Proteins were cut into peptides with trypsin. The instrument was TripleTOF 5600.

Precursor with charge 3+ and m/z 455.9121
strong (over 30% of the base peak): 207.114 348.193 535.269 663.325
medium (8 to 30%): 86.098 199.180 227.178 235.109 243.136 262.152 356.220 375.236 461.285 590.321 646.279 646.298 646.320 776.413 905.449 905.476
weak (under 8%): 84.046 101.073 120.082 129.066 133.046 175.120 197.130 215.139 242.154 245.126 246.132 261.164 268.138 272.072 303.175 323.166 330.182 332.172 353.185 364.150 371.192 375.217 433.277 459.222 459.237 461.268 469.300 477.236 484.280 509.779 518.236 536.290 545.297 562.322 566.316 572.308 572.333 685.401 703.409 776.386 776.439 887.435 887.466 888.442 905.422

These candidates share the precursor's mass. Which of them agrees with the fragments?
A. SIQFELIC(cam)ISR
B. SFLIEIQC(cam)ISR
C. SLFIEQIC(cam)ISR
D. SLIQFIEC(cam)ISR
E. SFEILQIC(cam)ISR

(B)
b and y ions matched: 5 for A, 15 for B, 11 for C, 5 for D and 11 for E.

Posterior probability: 0.99
Annotation:
immonium E-H2O: 84.046
immonium L/I: 86.098
immonium Q: 101.073
immonium F: 120.082
y(1): 175.120
int(LI-CO): 199.180
a(2): 207.114
int(IE-CO): 215.139
int(LI): 227.178
b(2): 235.109
int(IE): 243.136
y(2)-NH3: 245.126
int(FL): 261.164
y(2): 262.152
y(4)++: 268.138
y(5)-H2O++: 323.166
b(3)-H2O: 330.182
y(5)++: 332.172
b(3): 348.193
int(EIQ-H2O): 353.185
int(LIE): 356.220
int(EIQ): 371.192
y(3): 375.236
b(4): 461.285
int(IEIQ): 484.280
y(8)++: 509.779
y(4)-NH3: 518.236
y(4): 535.269
y(9)++: 566.316
b(5)-H2O: 572.308
b(5): 590.321
y(5)-NH3: 646.298
y(5): 663.325
b(6)-H2O: 685.401
b(6): 703.409
y(6): 776.413
y(7)-H2O: 887.435
y(7): 905.449